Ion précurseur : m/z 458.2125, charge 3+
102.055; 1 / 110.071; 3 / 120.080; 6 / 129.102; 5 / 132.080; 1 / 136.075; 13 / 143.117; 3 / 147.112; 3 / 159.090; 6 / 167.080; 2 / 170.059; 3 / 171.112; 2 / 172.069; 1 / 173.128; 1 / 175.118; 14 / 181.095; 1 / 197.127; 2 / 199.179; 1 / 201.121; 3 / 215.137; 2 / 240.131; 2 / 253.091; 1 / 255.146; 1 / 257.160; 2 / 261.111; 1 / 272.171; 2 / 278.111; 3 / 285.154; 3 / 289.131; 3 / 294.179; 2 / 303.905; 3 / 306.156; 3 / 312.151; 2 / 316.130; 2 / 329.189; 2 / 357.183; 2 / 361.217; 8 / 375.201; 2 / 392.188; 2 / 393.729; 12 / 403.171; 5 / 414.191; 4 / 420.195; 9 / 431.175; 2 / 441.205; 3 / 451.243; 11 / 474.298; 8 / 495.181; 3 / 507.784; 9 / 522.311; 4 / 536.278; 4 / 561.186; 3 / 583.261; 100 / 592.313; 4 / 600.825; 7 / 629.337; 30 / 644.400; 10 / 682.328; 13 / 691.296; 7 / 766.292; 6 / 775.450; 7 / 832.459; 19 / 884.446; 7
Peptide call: NGLENYVYNMR (99%)
PTMs: none; Calculated monoisotopic mass: 1371.6241 Da; Matched intensity: 46%; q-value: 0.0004; Measured neutral mass: 1371.616 Da; Stretches of unproven order: N1-G2, N5-Y6
Assigned peaks:
E immonium	102.055
Y immonium	136.075
int. GL-28	143.117
int. GL	171.112
b2	172.069
y1	175.118
a3	257.160
int. NY	278.111
b3	285.154
y2-17	289.131
y2	306.156
y3-17	403.171
b4	414.191
y3	420.195
y4	583.261
y5	682.328
b6	691.296

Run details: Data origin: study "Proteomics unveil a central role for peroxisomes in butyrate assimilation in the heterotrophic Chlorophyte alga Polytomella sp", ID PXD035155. Taxon: Polytomella sp. SAG 198.80. Proteins were cut into peptides with trypsin. Data were collected on Q Exactive HF.